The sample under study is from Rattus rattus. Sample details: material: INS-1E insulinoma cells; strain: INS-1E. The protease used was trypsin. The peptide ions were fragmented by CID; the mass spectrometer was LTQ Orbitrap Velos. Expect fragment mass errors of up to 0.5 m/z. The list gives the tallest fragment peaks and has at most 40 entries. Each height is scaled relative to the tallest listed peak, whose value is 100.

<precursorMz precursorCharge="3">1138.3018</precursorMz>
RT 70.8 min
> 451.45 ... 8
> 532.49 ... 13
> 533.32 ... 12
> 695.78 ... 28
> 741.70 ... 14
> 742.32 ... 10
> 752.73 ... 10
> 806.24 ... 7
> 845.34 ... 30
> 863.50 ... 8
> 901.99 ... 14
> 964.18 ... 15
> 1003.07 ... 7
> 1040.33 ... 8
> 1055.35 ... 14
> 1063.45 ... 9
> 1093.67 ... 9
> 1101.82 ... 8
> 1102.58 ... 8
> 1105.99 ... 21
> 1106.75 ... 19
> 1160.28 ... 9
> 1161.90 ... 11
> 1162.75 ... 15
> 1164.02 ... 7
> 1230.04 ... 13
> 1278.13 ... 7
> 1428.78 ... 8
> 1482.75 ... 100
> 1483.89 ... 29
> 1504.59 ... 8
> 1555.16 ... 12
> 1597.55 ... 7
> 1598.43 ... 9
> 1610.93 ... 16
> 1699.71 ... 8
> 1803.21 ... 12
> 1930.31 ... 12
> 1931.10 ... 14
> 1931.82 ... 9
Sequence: [iTRAQ8plex]-TISSSLAVVDLIDAIQPGC[Carbamidomethyl]INYDLVK[iTRAQ8plex] [0.90]
Mods: an iTRAQ 8-plex tag on the N-terminus, carbamidomethylation on C19 and an iTRAQ 8-plex tag on K26
Formula: C138[13C]14H254N36[15N]2O47S
Mass error: +1.5 ppm
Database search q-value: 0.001
From protein: Plastin-3 (Pls3, Q63598)
Residues: 548-573
Observed mass: 3411.884 Da
Residues whose order the peaks leave open: I2-V8, D10-I12, D13-A14, P17-I20, N21-V25
Peaks accounted for:
y1: 451.45
b8++ or y2-H2O: 532.49
y10++: 742.32
b12++: 752.73
y11++: 806.24
b14++: 845.34
b15++: 901.99
y15-H2O++: 1003.07
y6: 1055.35
b8: 1063.45
b9: 1162.75
y10: 1482.75
y10 isotope: 1483.89
y25++: 1504.59
y11: 1610.93
b15: 1803.21